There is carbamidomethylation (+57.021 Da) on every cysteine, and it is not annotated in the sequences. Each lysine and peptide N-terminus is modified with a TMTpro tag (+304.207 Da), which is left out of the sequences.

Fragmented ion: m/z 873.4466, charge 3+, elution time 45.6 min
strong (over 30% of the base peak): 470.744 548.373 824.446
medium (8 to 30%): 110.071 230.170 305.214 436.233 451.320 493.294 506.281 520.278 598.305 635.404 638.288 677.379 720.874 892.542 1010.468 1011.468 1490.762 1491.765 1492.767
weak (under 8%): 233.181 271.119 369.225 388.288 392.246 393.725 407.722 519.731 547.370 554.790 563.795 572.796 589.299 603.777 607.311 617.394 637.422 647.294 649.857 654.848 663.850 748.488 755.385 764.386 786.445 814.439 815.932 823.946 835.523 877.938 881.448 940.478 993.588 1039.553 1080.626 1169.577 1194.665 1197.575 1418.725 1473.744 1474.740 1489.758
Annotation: 451.320 = y1; 548.373 = y2; 635.404 = y3; 748.488 = y4; 835.523 = y5; 892.542 = y6; 993.588 = y7; 1080.626 = y8; 1194.665 = y9; 392.246 = b1; 493.294 = b2; 677.379 = b4; 814.439 = b5; 407.722 = b5(2+); 436.233 = b6(2+); 519.731 = b7(2+); 617.394 = y3-H2O; 940.478 = b7-H3PO4; 470.744 = b7-H3PO4(2+); 1039.553 = b8-H3PO4; 520.278 = b8-H3PO4(2+); 563.795 = b9-H3PO4(2+); 603.777 = b9-H2O(2+); 607.311 = b10-H3PO4(2+); 647.294 = b10-H2O(2+); 663.850 = b11-H3PO4(2+); 720.874 = b12-H3PO4(2+); 764.386 = b13-H3PO4(2+); 786.445 = a5; 110.071 = imm. H; 305.214 = intact tag
Ranking:
1. STPSHGS[Phospho]VSSLNSTGSLSPK, 0.99
Formula: C95[13C]14H183N26[15N]4O41P
Calculated mass: 2617.3246 Da
Matched intensity: 50%
From protein: Epidermal growth factor receptor substrate 15-like 1 (EPS15L1, Q9UBC2)
Protein positions: 238-257

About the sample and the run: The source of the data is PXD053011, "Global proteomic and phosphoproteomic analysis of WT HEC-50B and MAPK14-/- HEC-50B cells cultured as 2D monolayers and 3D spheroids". The sample derives from Homo sapiens. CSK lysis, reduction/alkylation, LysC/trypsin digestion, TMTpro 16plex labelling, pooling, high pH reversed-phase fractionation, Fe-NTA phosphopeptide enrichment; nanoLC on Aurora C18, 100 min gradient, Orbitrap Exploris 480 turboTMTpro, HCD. Recorded for this sample: strain: HEC-50B; material: cells; time: 12 days culture; extract: phosphopeptides (Fe-NTA enrichment); mixed conditions: wild type and MAPK14 knockout, 2D monolayer and 3D spheroid; fraction: 1. Proteins were proteolysed with trypsin. Acquisition details: instrument Orbitrap Exploris 480, fragmentation HCD.